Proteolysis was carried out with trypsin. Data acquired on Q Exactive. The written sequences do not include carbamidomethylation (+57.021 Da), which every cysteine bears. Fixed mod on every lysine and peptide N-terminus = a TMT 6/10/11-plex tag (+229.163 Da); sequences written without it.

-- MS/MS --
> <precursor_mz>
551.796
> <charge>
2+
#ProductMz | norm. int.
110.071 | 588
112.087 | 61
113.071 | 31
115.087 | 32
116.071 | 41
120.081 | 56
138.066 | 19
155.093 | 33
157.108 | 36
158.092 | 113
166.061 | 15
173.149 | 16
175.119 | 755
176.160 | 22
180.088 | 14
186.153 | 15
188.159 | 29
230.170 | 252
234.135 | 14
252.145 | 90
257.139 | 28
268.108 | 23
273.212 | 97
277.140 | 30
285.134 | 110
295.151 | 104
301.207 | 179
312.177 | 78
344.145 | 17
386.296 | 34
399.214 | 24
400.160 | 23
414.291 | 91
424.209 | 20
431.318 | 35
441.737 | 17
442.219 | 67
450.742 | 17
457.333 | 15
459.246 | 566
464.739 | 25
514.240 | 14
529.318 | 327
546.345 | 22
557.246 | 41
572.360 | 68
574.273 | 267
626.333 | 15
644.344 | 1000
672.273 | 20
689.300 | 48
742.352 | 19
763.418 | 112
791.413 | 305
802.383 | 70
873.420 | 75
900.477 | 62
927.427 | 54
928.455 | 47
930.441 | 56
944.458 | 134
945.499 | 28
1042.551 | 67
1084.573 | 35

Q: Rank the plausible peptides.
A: ALDDFHR (near certain, 99%)

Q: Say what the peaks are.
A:
644.344 b4
175.119 y1
110.071 Imm-H
459.246 y3
529.318 b3
791.413 b5
574.273 y4
230.170 tag ion
301.207 b1
158.092 y1-NH3
763.418 a5
285.134 int. FH
295.151 y2-NH3
273.212 a1
414.291 b2
312.177 y2
802.383 y6
442.219 y3-NH3
112.087 Imm-R-NH3
120.081 Imm-F
689.300 y5
557.246 y4-NH3
157.108 y1-H2O
386.296 a2
257.139 int. FH-CO
464.739 b6²⁺
400.160 int. DFH
672.273 y5-NH3
344.145 int. LDD
626.333 b4-H2O

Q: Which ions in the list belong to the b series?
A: b1, b2, b3, b4, b5 and b6.